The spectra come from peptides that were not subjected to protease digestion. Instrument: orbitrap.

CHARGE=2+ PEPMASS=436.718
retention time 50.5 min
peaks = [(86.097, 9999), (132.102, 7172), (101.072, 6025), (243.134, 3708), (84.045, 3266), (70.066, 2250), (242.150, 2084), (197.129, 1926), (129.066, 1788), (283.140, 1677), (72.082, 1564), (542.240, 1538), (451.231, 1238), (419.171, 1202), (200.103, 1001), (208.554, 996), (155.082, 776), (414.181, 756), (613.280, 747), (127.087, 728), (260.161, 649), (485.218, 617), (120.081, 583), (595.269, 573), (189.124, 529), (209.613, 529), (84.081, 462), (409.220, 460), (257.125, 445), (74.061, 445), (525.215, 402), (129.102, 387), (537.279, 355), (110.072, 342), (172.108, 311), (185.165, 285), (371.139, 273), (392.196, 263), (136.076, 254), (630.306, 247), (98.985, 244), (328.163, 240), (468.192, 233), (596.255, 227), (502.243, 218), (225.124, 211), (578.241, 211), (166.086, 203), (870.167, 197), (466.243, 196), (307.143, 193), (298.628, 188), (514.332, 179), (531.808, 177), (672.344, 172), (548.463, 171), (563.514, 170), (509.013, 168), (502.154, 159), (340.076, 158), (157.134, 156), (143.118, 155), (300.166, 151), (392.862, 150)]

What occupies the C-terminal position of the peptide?
L/I, that is, leucine or isoleucine.

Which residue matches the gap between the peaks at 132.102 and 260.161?
The residue matching the gap of 128.059 is glutamine (Q), residue mass 128.059.

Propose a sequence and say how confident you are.
GPQMAGAQL (confidence 0.99)

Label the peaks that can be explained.
132.102 → y1 +L
260.161 → y2 +Q
155.082 → b2 +GP
283.140 → b3 +Q
414.181 → b4 +M
485.218 → b5 +A
542.240 → b6 +G
613.280 → b7 +A
242.150 → y2-H2O
243.134 → y2-NH3
468.192 → b5-NH3
525.215 → b6-NH3
595.269 → b7-H2O
596.255 → b7-NH3
127.087 → a2
129.066 → internal AG
172.108 → internal AQ-CO
200.103 → internal AQ
257.125 → internal GAQ
328.163 → internal AGAQ
70.066 → P immonium
84.045 → Q-NH3 immonium
86.097 → L/I immonium
101.072 → Q immonium

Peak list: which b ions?
b2, b3, b4, b5, b6 and b7.

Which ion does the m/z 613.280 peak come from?
The annotation at m/z 613.280 is b7, which stands for the first 7 residues (GPQMAGA), charge 1+.

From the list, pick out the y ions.
y1 and y2.